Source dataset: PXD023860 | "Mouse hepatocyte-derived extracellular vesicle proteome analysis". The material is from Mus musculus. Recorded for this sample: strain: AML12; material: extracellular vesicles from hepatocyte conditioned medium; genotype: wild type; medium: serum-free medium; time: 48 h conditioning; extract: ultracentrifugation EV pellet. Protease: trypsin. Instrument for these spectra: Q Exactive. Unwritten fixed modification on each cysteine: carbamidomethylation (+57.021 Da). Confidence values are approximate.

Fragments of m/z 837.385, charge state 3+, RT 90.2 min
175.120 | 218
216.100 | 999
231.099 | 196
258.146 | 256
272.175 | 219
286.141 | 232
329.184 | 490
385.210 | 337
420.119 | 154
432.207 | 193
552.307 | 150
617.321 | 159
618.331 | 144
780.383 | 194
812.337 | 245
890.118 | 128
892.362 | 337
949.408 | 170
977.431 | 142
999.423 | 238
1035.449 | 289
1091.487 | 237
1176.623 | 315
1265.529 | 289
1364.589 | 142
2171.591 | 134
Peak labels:
175.12	y1 +R
272.18	y2 +P
432.21	y3 +C
617.32	y5 +GK
977.43	y8 +CAE
1265.53	y10 +CQ
1364.59	y11 +V
812.34	y14^2 +SGD
892.36	y15^2 +C
999.42	y17^2 +TL
1091.49	y19^2 +LA
216.10	b2 +SQ
329.18	b3 +L
420.12	CSGD internal
Proposed peptide: SQLLATLCSGDVCQCAEGKCPR, 99%
Modifications: only the fixed ones | Formula: C99H168N32O36S4 | Monoisotopic mass: 2509.1182 Da | Explained intensity: 61% | Cleavages seen: 12 of 21 | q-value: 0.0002 | Observed mass: 2509.133 Da